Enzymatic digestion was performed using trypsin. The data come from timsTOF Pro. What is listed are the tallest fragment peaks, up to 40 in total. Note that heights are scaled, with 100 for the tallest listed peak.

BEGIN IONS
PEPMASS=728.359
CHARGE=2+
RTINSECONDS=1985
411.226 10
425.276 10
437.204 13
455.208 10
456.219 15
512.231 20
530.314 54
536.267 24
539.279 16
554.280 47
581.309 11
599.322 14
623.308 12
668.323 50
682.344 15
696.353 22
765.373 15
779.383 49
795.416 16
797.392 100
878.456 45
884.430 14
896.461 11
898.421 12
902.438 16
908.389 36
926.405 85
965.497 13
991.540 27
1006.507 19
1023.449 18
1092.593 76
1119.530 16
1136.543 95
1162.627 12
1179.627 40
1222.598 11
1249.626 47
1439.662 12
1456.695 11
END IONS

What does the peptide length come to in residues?
Peptide length = 13 residues.

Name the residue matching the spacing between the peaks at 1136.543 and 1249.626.
A difference of 113.083 is observed; it matches leucine or isoleucine (L/I), residue mass 113.084.

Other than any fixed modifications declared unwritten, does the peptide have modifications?
None.

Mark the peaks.
int. PLLT at 425.28 | b4-H2O at 437.20 | b4 at 455.21 | y5 at 530.31 | b5-H2O at 536.27 | int. PVVDQ at 539.28 | b5 at 554.28 | int. PVVDQE at 668.32 | y8-H2O at 884.43 | y8 at 902.44 | b8-H2O at 908.39 | b8 at 926.41 | b9 at 1023.45 | b10-NH3 at 1119.53 | b10 at 1136.54 | y11-H2O at 1179.63 | b11 at 1249.63

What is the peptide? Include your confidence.
EEPVVDQEPLLTS 0.99

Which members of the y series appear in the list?
y5 and y8.